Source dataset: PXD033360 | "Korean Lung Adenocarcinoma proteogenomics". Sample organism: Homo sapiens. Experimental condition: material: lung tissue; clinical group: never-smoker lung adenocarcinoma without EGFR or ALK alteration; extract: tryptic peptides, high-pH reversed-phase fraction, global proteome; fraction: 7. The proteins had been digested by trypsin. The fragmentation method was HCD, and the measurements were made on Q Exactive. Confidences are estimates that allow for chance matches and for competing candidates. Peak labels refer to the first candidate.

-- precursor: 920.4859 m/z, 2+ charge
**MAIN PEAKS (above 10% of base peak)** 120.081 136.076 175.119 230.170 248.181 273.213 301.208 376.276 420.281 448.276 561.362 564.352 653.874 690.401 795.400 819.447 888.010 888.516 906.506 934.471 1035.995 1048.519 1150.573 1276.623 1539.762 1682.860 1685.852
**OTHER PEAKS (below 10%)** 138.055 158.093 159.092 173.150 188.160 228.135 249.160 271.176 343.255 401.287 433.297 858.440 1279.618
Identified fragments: 175.119 [y1 +R], 401.287 [y3 +II], 564.352 [y4 +Y], 906.506 [y7 +NLD], 1150.573 [y9 +EN(+0.98)], 1279.618 [y10 +E], 1539.762 [y12 +FL], 301.208 [b1 +(+229.16)-A], 448.276 [b2 +F], 561.362 [b3 +L], 690.401 [b4 +E], 819.447 [b5 +E], 934.471 [b6 +N(+0.98)], 1048.519 [b7 +N], 1276.623 [b9 +LD], 158.093 [y1-NH3], 271.176 [y2-NH3], 273.213 [a1], 420.281 [a2], 228.135 [int NL], 120.081 [immonium F], 136.076 [immonium Y], 230.170 [tag ion]
Putative peptide: (+229.16)-AFLEEN(+0.98)NLDYIIR (99%)
Modified residues: a TMT 6/10/11-plex tag on the N-terminus and deamidation on N6; Calculated mass: 1838.9617 Da; Precursor mass error: -2.4 ppm; Share of listed intensity explained: 70%; Bond coverage: 10 of 12; Protein match: Serine/threonine-protein phosphatase 5 (PPP5C, P53041); Protein positions: 413-425; Protein's organism: Homo sapiens; Observed mass: 1838.957 Da; Order taken from the database: L8-D9